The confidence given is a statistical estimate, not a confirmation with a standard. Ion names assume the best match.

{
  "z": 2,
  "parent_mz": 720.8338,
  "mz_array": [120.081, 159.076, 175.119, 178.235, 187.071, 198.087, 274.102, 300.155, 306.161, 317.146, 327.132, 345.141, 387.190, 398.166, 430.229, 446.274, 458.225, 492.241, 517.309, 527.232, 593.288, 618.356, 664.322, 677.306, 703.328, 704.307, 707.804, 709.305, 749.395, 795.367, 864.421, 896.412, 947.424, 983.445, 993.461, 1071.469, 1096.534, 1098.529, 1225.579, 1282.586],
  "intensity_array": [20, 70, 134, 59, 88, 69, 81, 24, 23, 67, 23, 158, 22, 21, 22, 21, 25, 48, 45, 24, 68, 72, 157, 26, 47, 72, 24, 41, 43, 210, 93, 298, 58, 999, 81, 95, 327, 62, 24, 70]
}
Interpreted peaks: 175.12 (y1+), 306.16 (y2+), 492.24 (y3+), 593.29 (y4+), 664.32 (y5+), 795.37 (y6+), 896.41 (y7+), 983.45 (y8+), 1096.53 (y9+), 1225.58 (y10+), 1282.59 (y11+), 159.08 (b2+), 345.14 (b4+), 458.23 (b5+), 198.09 (b3-H2O+), 327.13 (b4-H2O+), 317.15 (a4+), 430.23 (a5+), 187.07 (internal-GE), 274.10 (internal-SGE), 300.16 (internal-GEI), 387.19 (internal-SGEI)
Proposed peptide: ASGEISTMATWMR (0.99)
PTMs: none
Formula: C60H97N17O20S2
Monoisotopic mass: 1439.6537 Da
Error: -0.5 ppm
Share of listed intensity explained: 77%
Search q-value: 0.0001
Protein's organism: Trichoplusia ni
Observed mass: 1439.653 Da

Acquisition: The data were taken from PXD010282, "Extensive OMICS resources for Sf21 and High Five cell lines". The study covers Spodoptera frugiperda and Trichoplusia ni. Conditions of this sample: strain: High Five; material: cells; extract: tryptic peptides, high pH reversed-phase prefractionated; method: MaxQuant Andromeda peak list, HCD FTMS. The proteins underwent trypsin digestion. Where isotope peaks gave a fragment's charge, it was converted to its singly charged m/z.